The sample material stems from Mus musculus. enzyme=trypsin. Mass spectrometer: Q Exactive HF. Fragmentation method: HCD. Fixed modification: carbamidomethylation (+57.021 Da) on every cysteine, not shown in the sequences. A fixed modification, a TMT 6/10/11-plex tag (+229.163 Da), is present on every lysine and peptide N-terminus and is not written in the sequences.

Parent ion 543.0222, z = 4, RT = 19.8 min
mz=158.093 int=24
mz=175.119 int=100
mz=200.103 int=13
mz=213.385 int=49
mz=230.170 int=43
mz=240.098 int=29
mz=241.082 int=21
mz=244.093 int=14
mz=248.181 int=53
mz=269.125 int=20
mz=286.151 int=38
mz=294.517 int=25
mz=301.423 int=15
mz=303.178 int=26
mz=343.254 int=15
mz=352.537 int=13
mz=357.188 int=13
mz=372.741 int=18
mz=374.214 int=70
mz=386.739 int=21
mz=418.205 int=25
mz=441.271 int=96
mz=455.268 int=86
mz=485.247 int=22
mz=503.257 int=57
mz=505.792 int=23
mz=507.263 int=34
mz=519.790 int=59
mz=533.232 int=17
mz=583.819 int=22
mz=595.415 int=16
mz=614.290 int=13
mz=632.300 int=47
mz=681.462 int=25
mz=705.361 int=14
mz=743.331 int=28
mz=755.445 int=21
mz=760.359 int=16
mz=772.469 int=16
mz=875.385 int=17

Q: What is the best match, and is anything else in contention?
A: RILCHEQQDQEEAQR
Estimated confidence: 0.99

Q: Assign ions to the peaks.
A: 158.093 [y1-NH3] | 175.119 [y1] | 200.103 [int. AQ] | 230.170 [cleaved tag] | 244.093 [int. QD] | 286.151 [y2-NH3] | 303.178 [y2] | 357.188 [y3-NH3] | 374.214 [y3] | 386.739 [b4++] | 455.268 [b5++] | 485.247 [y4-H2O] | 503.257 [y4] | 519.790 [b6++] | 583.819 [b7++] | 595.415 [b3-NH3] | 614.290 [y5-H2O] | 632.300 [y5] | 705.361 [b9++] | 743.331 [y6-NH3] | 755.445 [b4-NH3] | 760.359 [y6] | 772.469 [b4] | 875.385 [y7]

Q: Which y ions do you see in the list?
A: y1, y2, y3, y4, y5, y6 and y7.